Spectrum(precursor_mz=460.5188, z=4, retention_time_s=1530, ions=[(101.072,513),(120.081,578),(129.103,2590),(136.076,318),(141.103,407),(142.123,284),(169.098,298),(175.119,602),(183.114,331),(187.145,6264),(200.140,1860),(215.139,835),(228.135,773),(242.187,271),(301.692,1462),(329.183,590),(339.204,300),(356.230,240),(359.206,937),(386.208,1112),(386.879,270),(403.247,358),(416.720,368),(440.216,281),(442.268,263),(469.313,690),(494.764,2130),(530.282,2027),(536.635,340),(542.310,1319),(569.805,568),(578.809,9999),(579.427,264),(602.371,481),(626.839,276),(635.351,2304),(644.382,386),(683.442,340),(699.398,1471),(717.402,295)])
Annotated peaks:
y(1) +R	175.119
y(5)	602.371
y(5)++	301.692
y(6) +D	717.402
y(6)++	359.206
y(7)++ +D	416.720
y(9)++ +GV	494.764
y(10)++ +A	530.282
y(11)++ +P	578.809
y(11)+++	386.208
y(12)++ +I	635.351
y(13)++ +K	699.398
y(15)+++ +NI	542.310
b(2) +TI	215.139
b(3) +N	329.183
b(4) +I	442.268
b(6) +KI	683.442
y(11)-H2O++	569.805
y(12)-NH3++	626.839
a(2)	187.145
PA-CO internal	141.103
PA internal	169.098
IN-CO internal	200.140
IN internal	228.135
IK internal	242.187
IPAG internal	339.204
NIK internal	356.230
PAGVD internal	440.216
INIK internal	469.313
Possible identities: {"TINIKIPAGVDDGTRLR": "99%"}
Modified residues: none; Molecular formula: C79H139N25O25; Error: +4.7 ppm; Cleavages seen: 11 of 16; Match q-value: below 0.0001; Protein: Chaperone protein DnaJ (dnaJ, A0A1M6AB14); Position in protein: 220-236; Observed mass: 1838.046 Da

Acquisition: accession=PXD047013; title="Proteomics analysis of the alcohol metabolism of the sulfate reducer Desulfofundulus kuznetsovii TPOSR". Origin (species): Desulfofundulus sp. TPOSR. Digestion protease: trypsin. The spectra come from Orbitrap Exploris 480, and fragmentation was by HCD.